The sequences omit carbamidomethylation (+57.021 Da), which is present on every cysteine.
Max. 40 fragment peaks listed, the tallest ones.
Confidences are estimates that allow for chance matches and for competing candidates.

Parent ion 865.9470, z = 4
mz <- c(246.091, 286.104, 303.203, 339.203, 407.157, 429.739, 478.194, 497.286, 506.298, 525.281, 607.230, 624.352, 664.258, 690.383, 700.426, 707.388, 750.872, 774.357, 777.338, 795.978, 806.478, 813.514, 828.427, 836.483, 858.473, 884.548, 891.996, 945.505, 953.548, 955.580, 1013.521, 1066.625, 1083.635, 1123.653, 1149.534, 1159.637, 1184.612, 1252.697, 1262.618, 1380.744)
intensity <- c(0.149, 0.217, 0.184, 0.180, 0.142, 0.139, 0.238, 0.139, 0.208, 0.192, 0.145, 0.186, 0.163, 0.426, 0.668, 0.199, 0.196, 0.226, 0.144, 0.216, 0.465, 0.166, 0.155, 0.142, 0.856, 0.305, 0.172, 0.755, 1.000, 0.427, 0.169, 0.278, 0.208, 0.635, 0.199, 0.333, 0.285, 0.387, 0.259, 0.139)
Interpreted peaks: y4 = 506.298 | y6 = 690.383 | y8 = 858.473 | y8²⁺ = 429.739 | y9 = 945.505 | y11 = 1159.637 | y17²⁺ = 891.996 | b10 = 1149.534 | b11 = 1262.618 | b14-H2O²⁺ = 774.357 | internal PALG = 339.203 | internal PALGW = 525.281 | internal PALGWV = 624.352
Best hit: TSQYFNHLSAISESIPALGWVTISPAPSPYVK
How sure: 90%
Mods: none | Chemical formula: C161H242N38O47 | Calculated mass: 3459.7715 Da | Precursor error: -3.6 ppm | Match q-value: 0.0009 | Protein's organism: Psylliodes chrysocephalus | Measured neutral mass: 3459.759 Da | Order not shown by the fragments: T1-A10, S12-I15, P16-V21, T22-I23, P25-A26, P27-S28, P29-K32
Looks chimeric with: SDFGAEGIFGGYLLGVK [z=2] - y3 = 303.203 | b4 = 407.157 | b5 = 478.194 | b7 = 664.258 | b8 = 777.338 | y8 = 806.478 | y9 = 953.548 | y10 = 1066.625 | y11 = 1123.653 | y12 = 1252.697

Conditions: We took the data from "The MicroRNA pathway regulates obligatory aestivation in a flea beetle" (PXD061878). The sample analysed here came from Psylliodes chrysocephalus. Conditions of this sample: material: whole body, adult females (pool of 4). Enzyme used for proteolysis: trypsin. Tandem mass spectra were obtained on Q Exactive by means of HCD fragmentation.